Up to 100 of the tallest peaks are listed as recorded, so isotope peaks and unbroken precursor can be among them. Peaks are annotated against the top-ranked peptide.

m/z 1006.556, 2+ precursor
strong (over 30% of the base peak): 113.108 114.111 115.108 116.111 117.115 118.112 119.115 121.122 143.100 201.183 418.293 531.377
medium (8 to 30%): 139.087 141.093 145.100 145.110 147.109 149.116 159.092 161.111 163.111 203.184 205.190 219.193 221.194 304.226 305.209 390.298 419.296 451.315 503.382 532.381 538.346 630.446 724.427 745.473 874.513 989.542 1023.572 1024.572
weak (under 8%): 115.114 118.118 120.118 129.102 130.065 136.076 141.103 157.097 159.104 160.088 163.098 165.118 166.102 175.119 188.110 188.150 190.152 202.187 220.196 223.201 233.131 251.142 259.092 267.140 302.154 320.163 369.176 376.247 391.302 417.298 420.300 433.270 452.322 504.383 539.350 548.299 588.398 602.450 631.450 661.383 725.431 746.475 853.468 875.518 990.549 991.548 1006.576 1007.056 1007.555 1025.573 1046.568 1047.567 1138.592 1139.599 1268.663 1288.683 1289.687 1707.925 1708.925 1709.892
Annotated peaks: 451.315: y1; 538.346: y2; 724.427: y3; 853.468: y4; 1023.572: y6; 1138.592: y7; 418.293: b1; 531.377: b2; 630.446: b3; 745.473: b4; 874.513: b5; 989.542: b6; 1046.568: b7; 1288.683: b9; 390.298: a1; 503.382: a2; 602.450: a3; 159.092: W immonium; 305.209: intact tag; 113.108: reporter; 114.111: reporter; 115.108: reporter; 115.114: reporter; 116.111: reporter; 117.115: reporter; 118.112: reporter; 118.118: reporter; 119.115: reporter; 120.118: reporter; 121.122: reporter; 391.302: a1 13C; 419.296: b1 13C; 420.300: b1 13C2; 452.322: y1 13C; 504.383: a2 13C; 532.381: b2 13C; 539.350: y2 13C; 631.450: b3 13C; 725.431: y3 13C; 746.475: b4 13C; 875.518: b5 13C; 990.549: b6 13C; 991.548: b6 13C2; 1024.572: y6 13C; 1025.573: y6 13C2; 1047.567: b7 13C; 1139.599: y7 13C; 1289.687: b9 13C
Call: (+304.21)-LLVDEN(+0.98)GLEWSK(+304.21) [high, 99%]
Explained intensity: 70% | Observed mass: 2011.097 Da

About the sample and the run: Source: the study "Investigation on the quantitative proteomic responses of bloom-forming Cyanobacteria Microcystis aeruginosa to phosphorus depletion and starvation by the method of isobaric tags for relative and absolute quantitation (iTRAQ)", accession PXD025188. Biological source: Microcystis aeruginosa. The study asks how phosphorus limitation changes the proteome of the bloom-forming cyanobacterium Microcystis aeruginosa FACHB-905 and its microcystin production. Cultures were grown for 7 days at 5.4, 0.054 or 0 mg/L phosphorus, and biological replicates were combined in one 8-plex iTRAQ experiment. The runs are the 15 SCX fractions of that single labelled mixture. Recorded for this sample: strain: FACHB-905; material: cells; medium: BG-11 with varied phosphorus; time: 7 days; mixed conditions: phosphorus 5.4 mg/L (2 replicates), 0.054 mg/L (3 replicates), 0 mg/L (3 replicates); fraction: SCX fraction 5. Digest: trypsin. Run on Q Exactive HF, fragmented with HCD.